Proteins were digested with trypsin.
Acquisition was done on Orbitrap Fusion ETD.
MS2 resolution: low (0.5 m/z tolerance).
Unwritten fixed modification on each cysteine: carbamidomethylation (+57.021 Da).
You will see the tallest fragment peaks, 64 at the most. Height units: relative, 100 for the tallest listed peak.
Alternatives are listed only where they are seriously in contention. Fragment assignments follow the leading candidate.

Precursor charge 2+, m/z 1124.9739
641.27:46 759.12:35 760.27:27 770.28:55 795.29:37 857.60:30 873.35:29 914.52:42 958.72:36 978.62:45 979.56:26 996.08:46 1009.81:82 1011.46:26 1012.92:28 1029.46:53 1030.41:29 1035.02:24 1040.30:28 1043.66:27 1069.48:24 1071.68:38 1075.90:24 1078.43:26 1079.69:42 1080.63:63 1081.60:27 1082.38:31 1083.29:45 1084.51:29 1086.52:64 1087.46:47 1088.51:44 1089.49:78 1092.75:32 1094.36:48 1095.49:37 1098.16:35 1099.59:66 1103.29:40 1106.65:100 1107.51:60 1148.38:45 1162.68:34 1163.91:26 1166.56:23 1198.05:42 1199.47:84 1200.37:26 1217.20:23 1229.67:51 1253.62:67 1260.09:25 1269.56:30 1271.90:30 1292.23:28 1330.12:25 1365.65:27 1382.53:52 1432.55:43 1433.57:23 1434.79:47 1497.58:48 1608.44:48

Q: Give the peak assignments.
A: {"y5": 641.27, "y6 +E": 770.28, "y8 +CV": 1029.46, "y9 +H": 1166.56, "y10 +S": 1253.62, "y11 +E": 1382.53, "y12 +D": 1497.58, "y14^2+ +DT": 857.60, "b10": 1083.29, "b14": 1608.44, "b15^2+ +H": 873.35, "y8-18": 1011.46, "y8 iso1": 1030.41}

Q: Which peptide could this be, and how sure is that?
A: SIGYDDTDESHCVEHIESR
Chance of being right: 99%

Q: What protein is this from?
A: Perilipin-2 (Plin2, P43883), residues 289 to 307.

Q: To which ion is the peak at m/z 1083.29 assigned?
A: Assignment for m/z 1083.29: b10, i.e. the first 10 residues (SIGYDDTDES), charge 1+.